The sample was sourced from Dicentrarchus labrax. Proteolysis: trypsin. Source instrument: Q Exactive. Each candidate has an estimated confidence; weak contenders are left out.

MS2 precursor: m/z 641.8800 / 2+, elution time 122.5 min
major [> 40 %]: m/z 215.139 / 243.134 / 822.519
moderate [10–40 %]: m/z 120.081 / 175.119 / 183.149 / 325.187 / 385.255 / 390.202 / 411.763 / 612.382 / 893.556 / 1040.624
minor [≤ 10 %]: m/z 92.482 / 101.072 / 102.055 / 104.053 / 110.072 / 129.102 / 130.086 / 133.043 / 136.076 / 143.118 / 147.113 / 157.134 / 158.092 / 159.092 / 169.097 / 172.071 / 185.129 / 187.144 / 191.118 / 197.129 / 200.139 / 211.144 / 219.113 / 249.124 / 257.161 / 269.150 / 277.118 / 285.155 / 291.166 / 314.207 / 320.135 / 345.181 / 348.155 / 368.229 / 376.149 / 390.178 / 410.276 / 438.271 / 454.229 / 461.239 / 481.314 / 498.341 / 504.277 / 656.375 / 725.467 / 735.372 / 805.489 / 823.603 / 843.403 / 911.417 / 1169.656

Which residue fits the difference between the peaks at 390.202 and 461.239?
They sit 71.037 apart, and that matches alanine (A) (residue mass 71.037).

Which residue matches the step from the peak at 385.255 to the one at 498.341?
Measured gap 113.086 versus residue mass 113.084: a match to leucine or isoleucine (L/I).

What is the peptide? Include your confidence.
IEFAPLNIPLR
Confidence: 99%

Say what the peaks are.
y1 175.12
y3 385.26
y4 498.34
y5 612.38
y6 725.47
y7 822.52
y7^2 411.76
y8 893.56
y9 1040.62
y10 1169.66
b2 243.13
b3 390.20
b4 461.24
y1-NH3 158.09
y3-NH3 368.23
y4-NH3 481.31
y7-NH3 805.49
a2 215.14
AP internal 169.10
PL-CO internal 183.15
FA-CO internal 191.12
PL internal 211.14
FA internal 219.11
EF-CO internal 249.12
EF internal 277.12
PLN internal 325.19
EFA internal 348.16
PLNI internal 438.27
immonium E 102.06
immonium F 120.08

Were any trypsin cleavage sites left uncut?
No missed cleavages.

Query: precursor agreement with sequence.
Referenced to the computed m/z of 641.8795, the error is +0.7 ppm.

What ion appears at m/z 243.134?
Peak at m/z 243.134, assigned b2: the first 2 residues (IE), charge 1+.